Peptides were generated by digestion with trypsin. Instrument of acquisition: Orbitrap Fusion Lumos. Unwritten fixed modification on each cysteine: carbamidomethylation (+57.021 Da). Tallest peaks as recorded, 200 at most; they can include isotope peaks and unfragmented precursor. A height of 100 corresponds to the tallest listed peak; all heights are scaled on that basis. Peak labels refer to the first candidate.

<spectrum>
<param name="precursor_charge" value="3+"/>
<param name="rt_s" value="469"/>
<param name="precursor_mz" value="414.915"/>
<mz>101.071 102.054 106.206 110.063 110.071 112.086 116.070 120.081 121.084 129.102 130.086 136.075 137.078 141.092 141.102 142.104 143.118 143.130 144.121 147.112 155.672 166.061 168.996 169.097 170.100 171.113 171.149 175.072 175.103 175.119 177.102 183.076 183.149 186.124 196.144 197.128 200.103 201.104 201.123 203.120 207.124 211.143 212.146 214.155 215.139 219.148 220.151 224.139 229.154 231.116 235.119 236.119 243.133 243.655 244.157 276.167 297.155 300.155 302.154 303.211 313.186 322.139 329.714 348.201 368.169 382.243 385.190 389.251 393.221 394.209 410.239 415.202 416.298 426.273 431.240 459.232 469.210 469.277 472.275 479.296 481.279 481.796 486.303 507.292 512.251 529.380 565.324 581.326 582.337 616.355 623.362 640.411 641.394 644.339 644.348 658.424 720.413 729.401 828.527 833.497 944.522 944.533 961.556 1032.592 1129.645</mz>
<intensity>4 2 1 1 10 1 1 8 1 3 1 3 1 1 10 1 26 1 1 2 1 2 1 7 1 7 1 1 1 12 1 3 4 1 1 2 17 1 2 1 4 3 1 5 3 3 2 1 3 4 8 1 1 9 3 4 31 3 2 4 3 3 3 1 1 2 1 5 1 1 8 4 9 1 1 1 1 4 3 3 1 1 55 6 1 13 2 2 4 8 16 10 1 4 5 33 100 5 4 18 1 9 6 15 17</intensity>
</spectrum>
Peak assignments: y(1) +R at 175.119, y(2) +T at 276.167, y(3) +L at 389.251, y(4) +P at 486.303, y(4)^2+ at 243.655, y(5) +H at 623.362, y(6) +P at 720.413, y(7) +L at 833.497, y(8) +Q at 961.556, y(8)^2+ at 481.279, y(9) +A at 1032.592, y(10) +P at 1129.645, y(10)^2+ at 565.324, b(2) +IP at 211.143, b(4) +AQ at 410.239, y(3)-H2O^2+ at 186.124, y(4)-NH3 at 469.277, y(8)-NH3 at 944.533, y(8)-H2O^2+ at 472.275, a(2) at 183.149, a(4) at 382.243, internal PA-CO at 141.102, internal PA at 169.097, internal LT-H2O at 197.128, internal AQ at 200.103, internal PH-CO at 207.124, internal LT at 215.139, internal PH at 235.119, internal PAQ at 297.155, internal AQL at 313.186, internal LPH at 348.201, internal PAQLP at 507.292, internal PAQLPH at 644.348, imm. Q at 101.071, imm. H at 110.071, imm. R-NH3 at 112.086, internal PA-CO isotope at 142.104, internal PA isotope at 170.100, internal AQ isotope at 201.104, b(2) isotope at 212.146, y(4)^2+ isotope at 244.157
Likeliest peptide: IPAQLPHPLTR, very high
Chemical formula: C57H95N17O14
Observed mass: 1241.723 Da
Stretches of unproven order: none